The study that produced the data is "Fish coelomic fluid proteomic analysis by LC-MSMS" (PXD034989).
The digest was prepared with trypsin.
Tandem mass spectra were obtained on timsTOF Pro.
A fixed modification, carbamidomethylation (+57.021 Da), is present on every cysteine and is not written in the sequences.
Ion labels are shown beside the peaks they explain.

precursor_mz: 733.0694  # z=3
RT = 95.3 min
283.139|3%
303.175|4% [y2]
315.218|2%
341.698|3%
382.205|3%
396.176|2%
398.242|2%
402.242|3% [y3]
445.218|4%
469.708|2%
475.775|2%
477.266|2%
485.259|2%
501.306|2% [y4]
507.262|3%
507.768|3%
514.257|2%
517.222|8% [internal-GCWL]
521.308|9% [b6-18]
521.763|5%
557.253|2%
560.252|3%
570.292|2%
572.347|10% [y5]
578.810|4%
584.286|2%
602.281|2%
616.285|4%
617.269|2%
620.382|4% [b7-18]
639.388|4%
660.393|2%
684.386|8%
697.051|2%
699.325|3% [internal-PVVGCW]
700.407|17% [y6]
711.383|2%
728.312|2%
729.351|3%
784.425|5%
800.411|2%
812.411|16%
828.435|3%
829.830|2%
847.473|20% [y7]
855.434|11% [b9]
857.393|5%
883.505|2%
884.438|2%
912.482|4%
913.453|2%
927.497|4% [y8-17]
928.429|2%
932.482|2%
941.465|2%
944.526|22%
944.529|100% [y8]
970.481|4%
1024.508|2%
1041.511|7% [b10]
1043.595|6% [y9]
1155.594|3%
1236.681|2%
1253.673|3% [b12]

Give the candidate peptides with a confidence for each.
LASAPVVGCWLVPFQAVVQR, probability 99%

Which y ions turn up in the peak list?
y2, y3, y4, y5, y6, y7, y8 and y9.